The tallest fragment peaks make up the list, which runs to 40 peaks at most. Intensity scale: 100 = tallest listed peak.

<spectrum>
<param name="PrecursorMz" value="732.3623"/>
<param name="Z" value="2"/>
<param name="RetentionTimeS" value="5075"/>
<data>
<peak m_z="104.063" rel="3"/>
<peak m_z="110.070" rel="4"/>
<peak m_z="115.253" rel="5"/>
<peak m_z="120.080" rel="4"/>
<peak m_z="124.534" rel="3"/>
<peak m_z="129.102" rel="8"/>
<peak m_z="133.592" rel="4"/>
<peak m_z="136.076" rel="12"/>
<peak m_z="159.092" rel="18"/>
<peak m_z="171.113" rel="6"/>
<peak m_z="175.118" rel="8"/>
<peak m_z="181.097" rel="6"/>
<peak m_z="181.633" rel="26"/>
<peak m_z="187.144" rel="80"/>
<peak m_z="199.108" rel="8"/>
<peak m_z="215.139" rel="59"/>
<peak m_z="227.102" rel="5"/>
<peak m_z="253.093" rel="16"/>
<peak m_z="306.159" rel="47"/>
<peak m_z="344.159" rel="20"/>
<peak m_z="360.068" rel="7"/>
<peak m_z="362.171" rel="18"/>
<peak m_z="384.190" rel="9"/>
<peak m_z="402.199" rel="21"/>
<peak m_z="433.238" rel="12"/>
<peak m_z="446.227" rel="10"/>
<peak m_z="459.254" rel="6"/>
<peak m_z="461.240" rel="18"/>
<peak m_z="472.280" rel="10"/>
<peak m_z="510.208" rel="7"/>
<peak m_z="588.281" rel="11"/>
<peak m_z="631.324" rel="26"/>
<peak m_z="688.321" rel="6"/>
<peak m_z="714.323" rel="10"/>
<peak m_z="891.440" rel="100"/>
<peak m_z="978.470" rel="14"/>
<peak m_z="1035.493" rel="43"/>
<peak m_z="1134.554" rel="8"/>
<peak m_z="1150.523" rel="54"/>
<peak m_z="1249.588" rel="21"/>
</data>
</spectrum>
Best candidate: TLVDGSPYPLDMR (high, 99%)
PTMs: none | Formula: C64H102N16O21S | Monoisotopic mass: 1462.7126 Da | Cleavages seen: 8 of 12 | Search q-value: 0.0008 | Protein match: ATP-citrate synthase alpha chain protein 1 (ACLA-1, Q9SGY2) | Position in protein: 203-215 | Organism: Arabidopsis thaliana | Precursor neutral mass: 1462.710 Da | Cleavage: one end was not made by the enzyme | Order taken from the database: T1-L2, P7-Y8, P9-D11
Peak annotations: 175.12 -> y1 | 306.16 -> y2 | 631.32 -> y5 | 891.44 -> y7 | 446.23 -> y7++ | 978.47 -> y8 | 1035.49 -> y9 | 1150.52 -> y10 | 1249.59 -> y11 | 215.14 -> b2 | 187.14 -> a2 | 136.08 -> immonium Y

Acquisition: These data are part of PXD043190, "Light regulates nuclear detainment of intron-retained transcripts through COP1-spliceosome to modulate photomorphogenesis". Taxon: Arabidopsis thaliana. Conditions of this sample: genotype: DCS1 overexpression (YFP tag); treatment: immunoprecipitation bait DCS1 (YFP tag). Peptides were produced with trypsin as the protease. The peptide ions were fragmented by HCD; the mass spectrometer was Orbitrap Fusion.